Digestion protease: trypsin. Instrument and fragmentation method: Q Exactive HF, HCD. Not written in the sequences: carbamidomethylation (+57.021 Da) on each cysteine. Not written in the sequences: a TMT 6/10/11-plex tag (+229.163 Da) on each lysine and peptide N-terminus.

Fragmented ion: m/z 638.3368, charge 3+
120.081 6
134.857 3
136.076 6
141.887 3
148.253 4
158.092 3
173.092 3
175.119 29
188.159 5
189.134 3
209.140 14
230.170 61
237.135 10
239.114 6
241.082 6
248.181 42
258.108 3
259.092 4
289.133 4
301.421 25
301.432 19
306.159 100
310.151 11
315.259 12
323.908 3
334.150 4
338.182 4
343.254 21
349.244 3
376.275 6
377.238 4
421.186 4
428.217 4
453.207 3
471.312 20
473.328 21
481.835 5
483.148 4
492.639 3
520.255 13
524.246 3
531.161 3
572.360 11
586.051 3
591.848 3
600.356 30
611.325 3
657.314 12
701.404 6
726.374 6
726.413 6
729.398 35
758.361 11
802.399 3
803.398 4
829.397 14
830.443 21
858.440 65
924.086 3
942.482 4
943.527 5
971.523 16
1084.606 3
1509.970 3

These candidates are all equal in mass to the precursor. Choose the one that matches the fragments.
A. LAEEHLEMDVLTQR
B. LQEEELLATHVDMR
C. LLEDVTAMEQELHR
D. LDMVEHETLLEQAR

(B)
In terms of matched b and y ions, the counts are 2 for A, 15 for B, 2 for C and 2 for D.

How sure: near certain
Assignments: 175.12 y(1), 306.16 y(2), 421.19 y(3), 520.26 y(4), 657.31 y(5), 758.36 y(6), 829.40 y(7), 942.48 y(8), 343.25 b(1), 471.31 b(2), 600.36 b(3), 729.40 b(4), 858.44 b(5), 971.52 b(6), 1084.61 b(7), 158.09 y(1)-NH3, 289.13 y(2)-NH3, 315.26 a(1), 572.36 a(3), 701.40 a(4), 830.44 a(5), 943.53 a(6), 173.09 internal AT, 209.14 internal HV-CO, 237.14 internal HV, 239.11 internal TH, 241.08 internal EE-H2O, 258.11 internal QE, 259.09 internal EE, 310.15 internal ATH, 338.18 internal THV, 453.21 internal THVD, 230.17 intact tag